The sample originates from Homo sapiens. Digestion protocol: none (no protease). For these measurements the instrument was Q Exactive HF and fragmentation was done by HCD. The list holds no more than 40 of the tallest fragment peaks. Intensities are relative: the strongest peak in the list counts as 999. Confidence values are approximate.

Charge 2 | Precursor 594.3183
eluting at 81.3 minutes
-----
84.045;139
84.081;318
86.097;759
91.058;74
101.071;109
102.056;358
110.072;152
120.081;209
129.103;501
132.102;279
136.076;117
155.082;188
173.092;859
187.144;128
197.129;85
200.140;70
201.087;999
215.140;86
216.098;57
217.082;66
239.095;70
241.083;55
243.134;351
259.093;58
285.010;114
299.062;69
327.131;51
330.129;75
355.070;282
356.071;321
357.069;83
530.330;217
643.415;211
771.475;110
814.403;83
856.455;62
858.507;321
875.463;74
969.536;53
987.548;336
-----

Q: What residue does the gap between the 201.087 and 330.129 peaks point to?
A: The step is 129.042; glutamate (E) has residue mass 129.043 and matches it.

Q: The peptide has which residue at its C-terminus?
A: Leucine or isoleucine, i.e. L/I.

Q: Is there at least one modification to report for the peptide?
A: The answer is no.

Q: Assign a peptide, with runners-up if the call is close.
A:
1) AEESQIRIEL (prob. 99%)

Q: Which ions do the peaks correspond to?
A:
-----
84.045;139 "Imm-E-H2O"
84.081;318 "n/a"
86.097;759 "Imm-L/I"
91.058;74 "n/a"
101.071;109 "Imm-Q"
102.056;358 "Imm-E"
110.072;152 "n/a"
120.081;209 "n/a"
129.103;501 "n/a"
132.102;279 "y(1)"
136.076;117 "n/a"
155.082;188 "n/a"
173.092;859 "a(2)"
187.144;128 "n/a"
197.129;85 "n/a"
200.140;70 "n/a"
201.087;999 "b(2)"
215.140;86 "n/a"
216.098;57 "int. SQ"
217.082;66 "int. ES"
239.095;70 "n/a"
241.083;55 "int. EE-H2O"
243.134;351 "y(2)-H2O"
259.093;58 "int. EE"
285.010;114 "n/a"
299.062;69 "n/a"
327.131;51 "n/a"
330.129;75 "b(3)"
355.070;282 "n/a"
356.071;321 "n/a"
357.069;83 "n/a"
530.330;217 "y(4)"
643.415;211 "y(5)"
771.475;110 "y(6)"
814.403;83 "b(7)"
856.455;62 "n/a"
858.507;321 "y(7)"
875.463;74 "n/a"
969.536;53 "y(8)-H2O"
987.548;336 "y(8)"
-----

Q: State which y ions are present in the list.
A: y1, y4, y5, y6, y7 and y8.

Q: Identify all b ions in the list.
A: b2, b3 and b7.